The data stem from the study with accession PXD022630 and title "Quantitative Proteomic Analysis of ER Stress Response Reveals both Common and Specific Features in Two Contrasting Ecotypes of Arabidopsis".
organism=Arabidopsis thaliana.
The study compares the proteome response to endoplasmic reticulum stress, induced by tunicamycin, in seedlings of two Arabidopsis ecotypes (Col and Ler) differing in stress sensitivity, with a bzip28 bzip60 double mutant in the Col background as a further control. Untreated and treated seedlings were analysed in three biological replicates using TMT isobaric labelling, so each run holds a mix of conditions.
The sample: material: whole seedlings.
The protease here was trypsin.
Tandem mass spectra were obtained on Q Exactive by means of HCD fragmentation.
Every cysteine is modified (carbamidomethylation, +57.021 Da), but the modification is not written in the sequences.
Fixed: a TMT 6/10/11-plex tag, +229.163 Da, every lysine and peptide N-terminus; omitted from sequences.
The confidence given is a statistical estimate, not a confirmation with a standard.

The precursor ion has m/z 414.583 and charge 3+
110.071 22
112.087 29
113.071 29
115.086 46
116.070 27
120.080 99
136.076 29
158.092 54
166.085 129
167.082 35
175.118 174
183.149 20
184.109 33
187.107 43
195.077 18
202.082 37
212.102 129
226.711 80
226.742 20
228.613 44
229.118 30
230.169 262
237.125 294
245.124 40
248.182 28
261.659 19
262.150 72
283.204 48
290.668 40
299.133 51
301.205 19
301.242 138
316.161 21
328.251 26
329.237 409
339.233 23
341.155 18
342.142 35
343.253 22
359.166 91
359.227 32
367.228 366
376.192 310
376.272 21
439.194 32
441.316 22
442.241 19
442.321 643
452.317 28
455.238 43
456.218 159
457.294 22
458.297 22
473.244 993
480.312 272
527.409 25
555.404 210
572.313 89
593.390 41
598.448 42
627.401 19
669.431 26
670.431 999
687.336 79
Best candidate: VLIDVPNSR (near certain, 99%)
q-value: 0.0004
Neutral mass: 1240.727 Da
Residues whose order the peaks leave open: none
Labelled peaks:
670.431	b_4
473.244	y_4
442.321	b_2
329.237	b_1
376.192	y_3
237.125	y_4²⁺
230.169	tag ion
555.404	b_3
175.118	y_1
456.218	y_4-NH3
301.242	a_1
212.102	int. PN
359.166	y_3-NH3
572.313	y_5
687.336	y_6
262.150	y_2
158.092	y_1-NH3
299.133	int. PNS
228.613	y_4-NH3²⁺
455.238	y_4-H2O
245.124	y_2-NH3
202.082	int. NS
184.109	int. PN-CO
229.118	int. ID
112.087	imm(R-NH3)
527.409	a_3